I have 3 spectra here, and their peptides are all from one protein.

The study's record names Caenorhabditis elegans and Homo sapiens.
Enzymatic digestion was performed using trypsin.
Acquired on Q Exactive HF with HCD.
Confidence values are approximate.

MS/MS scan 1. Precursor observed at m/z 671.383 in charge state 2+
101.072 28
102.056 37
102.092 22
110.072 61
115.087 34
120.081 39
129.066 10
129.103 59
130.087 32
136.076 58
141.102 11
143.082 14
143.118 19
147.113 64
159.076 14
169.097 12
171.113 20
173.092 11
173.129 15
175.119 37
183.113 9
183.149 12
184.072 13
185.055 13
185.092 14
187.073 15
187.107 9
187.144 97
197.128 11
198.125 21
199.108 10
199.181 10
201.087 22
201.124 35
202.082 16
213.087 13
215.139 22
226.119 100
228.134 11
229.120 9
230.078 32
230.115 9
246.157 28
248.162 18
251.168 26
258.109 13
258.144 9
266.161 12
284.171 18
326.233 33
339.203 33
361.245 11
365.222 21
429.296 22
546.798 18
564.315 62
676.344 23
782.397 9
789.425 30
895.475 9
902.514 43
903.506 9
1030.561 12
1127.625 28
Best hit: TLPQLLTQYHK
Estimated confidence: near certain, 99%
What each peak is:
- 101.072: immonium Q
- 110.072: immonium H
- 129.103: y1-18
- 130.087: y1-17
- 136.076: immonium Y
- 147.113: y1
- 187.144: a2
- 197.128: b2-18
- 215.139: b2
- 266.161: y2-18
- 284.171: y2
- 339.203: internal LPQ
- 564.315: y9(2+)
- 676.344: y5
- 789.425: y6
- 902.514: y7
- 1030.561: y8
- 1127.625: y9

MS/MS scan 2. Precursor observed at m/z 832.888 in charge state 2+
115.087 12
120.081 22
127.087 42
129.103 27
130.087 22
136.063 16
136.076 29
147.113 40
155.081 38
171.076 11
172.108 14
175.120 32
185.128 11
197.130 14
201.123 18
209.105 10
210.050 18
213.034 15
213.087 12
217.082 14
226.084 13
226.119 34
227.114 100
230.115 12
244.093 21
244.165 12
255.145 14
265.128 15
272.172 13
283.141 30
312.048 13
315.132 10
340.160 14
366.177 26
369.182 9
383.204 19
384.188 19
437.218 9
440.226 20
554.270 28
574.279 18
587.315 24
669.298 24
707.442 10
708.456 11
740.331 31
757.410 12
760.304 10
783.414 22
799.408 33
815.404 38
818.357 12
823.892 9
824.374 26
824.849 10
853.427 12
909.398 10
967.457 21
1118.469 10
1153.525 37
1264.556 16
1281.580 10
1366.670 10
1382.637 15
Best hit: GPQTQGENIADNGGVHA
Estimated confidence: near certain, 99%
What each peak is:
- 127.087: a2
- 155.081: b2
- 185.128: internal IA
- 209.105: y2-18
- 226.084: internal EN-18
- 226.119: internal PQ
- 227.114: y2
- 230.115: internal QT
- 244.093: internal EN
- 255.145: a3
- 265.128: b3-18
- 283.141: b3
- 315.132: internal QGE
- 366.177: b4-18
- 383.204: y4
- 384.188: b4
- 440.226: y5
- 554.270: y6
- 669.298: y7
- 740.331: y8
- 823.892: precursor-18(2+)
- 824.374: precursor-17(2+)
- 853.427: y9
- 967.457: y10
- 1153.525: y12
- 1264.556: b13-18
- 1281.580: y13
- 1382.637: y14

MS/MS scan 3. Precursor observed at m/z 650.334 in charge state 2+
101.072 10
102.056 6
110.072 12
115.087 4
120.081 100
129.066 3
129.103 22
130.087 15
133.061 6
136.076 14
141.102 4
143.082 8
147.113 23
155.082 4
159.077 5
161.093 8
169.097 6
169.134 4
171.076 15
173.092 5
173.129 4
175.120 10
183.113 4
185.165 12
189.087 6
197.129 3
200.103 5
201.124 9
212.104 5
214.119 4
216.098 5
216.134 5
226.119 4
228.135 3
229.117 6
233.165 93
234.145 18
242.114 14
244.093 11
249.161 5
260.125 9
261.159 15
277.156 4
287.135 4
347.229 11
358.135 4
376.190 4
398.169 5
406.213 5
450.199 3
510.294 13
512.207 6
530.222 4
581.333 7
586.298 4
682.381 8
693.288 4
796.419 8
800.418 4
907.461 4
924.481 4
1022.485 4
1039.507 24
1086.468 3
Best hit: FIDQNTAYLSK
Estimated confidence: near certain, 99%
What each peak is:
- 101.072: immonium Q
- 120.081: immonium F
- 129.103: y1-18
- 130.087: y1-17
- 136.076: immonium Y
- 147.113: y1
- 155.082: internal TA-18
- 173.092: internal TA
- 173.129: internal LS-28
- 183.113: internal LS-18
- 201.124: internal LS
- 216.098: internal NT
- 216.134: y2-18
- 229.117: internal ID
- 233.165: a2
- 234.145: y2
- 244.093: internal DQ
- 249.161: internal YL-28
- 261.159: b2
- 277.156: internal YL
- 287.135: internal NTA
- 347.229: y3
- 358.135: internal DQN
- 376.190: b3
- 450.199: internal NTAY
- 510.294: y4
- 581.333: y5
- 682.381: y6
- 796.419: y7
- 907.461: y8-17
- 924.481: y8
- 1022.485: y9-17
- 1039.507: y9

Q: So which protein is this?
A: Peptidase_M13_N domain-containing protein (nep-17, O45569, Caenorhabditis elegans).